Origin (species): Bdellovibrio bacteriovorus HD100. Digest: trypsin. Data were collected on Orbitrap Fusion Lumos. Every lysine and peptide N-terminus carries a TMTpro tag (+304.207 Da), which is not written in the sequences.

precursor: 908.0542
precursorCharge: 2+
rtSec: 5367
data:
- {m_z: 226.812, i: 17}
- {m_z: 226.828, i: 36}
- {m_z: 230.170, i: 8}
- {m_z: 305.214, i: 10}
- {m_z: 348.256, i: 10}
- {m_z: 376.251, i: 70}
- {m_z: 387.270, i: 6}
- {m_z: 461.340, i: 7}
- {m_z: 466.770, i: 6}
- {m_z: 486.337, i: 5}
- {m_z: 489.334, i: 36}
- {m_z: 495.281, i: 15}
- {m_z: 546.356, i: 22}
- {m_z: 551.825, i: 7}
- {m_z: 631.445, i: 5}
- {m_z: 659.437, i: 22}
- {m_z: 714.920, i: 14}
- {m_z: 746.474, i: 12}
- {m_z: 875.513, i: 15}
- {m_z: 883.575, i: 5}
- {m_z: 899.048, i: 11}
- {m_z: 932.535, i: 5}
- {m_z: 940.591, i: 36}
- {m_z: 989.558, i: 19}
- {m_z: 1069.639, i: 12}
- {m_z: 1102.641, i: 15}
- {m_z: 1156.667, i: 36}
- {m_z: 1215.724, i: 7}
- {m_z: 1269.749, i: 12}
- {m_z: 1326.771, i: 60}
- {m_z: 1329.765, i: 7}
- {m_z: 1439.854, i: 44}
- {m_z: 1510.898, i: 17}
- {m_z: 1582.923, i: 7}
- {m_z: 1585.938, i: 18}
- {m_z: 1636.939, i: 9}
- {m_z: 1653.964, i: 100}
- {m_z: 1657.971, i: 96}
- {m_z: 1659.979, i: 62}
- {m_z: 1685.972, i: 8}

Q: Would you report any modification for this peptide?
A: Negative.

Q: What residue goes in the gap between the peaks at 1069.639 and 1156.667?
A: The observed gap, 87.028, agrees with the residue mass of serine (S), 87.032.

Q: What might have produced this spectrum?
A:
1. AIGLSEGGLLNVVLR | 0.99

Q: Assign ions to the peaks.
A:
- 376.251: b1
- 1326.771: y13
- 1439.854: y14
- 489.334: b2
- 940.591: y9
- 1156.667: y11
- 659.437: b4
- 546.356: b3
- 989.558: b8
- 875.513: b6
- 1102.641: b9
- 746.474: b5
- 1069.639: y10
- 1269.749: y12
- 899.048: p-H2O(2+)
- 348.256: a1
- 305.214: tag ion
- 461.340: a2
- 1329.765: b11
- 1215.724: b10
- 387.270: y3
- 486.337: y4
- 932.535: b7
- 631.445: a4
- 883.575: y8

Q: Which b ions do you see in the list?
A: b1, b2, b3, b4, b5, b6, b7, b8, b9, b10 and b11.

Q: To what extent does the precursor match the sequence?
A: Calculated m/z: 908.0548; error: -0.6 ppm.

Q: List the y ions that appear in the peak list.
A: y3, y4, y8, y9, y10, y11, y12, y13 and y14.

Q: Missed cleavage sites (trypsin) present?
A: The peptide contains none.